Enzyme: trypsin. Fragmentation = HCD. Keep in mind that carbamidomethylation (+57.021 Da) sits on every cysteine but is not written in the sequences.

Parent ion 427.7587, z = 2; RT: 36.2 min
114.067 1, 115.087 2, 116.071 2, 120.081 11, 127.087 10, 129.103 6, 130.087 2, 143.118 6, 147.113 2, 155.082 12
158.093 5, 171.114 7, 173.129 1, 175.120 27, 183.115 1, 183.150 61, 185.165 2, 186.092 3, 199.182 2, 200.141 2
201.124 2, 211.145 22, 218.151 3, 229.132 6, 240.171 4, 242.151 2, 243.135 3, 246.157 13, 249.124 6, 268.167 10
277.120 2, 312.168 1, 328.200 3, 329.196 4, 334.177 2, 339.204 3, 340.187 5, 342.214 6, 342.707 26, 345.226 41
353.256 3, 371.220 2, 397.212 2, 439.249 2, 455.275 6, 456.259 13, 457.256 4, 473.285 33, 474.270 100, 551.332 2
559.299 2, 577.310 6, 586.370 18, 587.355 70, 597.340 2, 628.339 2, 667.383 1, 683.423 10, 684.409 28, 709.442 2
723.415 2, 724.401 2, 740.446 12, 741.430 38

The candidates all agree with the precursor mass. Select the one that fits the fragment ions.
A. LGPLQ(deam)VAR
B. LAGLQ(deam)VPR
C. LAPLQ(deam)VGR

The answer is LGPLQ(deam)VAR, option A. Totals of matched b and y ions: 11 for A, 4 for B and 3 for C.

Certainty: 0.99
Fragment assignments:
| m/z | ion |
|---|---|
| 127.087 | internal-GP-CO |
| 143.118 | a2 |
| 155.082 | internal-GP |
| 158.093 | y1-NH3 |
| 171.114 | b2 |
| 175.120 | y1 |
| 183.150 | internal-PL-CO |
| 211.145 | internal-PL |
| 229.132 | y2-NH3 |
| 240.171 | a3 |
| 243.135 | internal-LQ(deam) |
| 246.157 | y2 |
| 268.167 | b3 |
| 328.200 | y3-NH3 |
| 340.187 | internal-PLQ(deam) |
| 342.707 | y6(2+) |
| 345.226 | y3 |
| 371.220 | y7(2+) |
| 397.212 | internal-GPLQ(deam) |
| 456.259 | y4-H2O |
| 474.270 | y4 |
| 587.355 | y5 |
| 667.383 | y6-NH3 |
| 684.409 | y6 |
| 724.401 | y7-NH3 |
| 741.430 | y7 |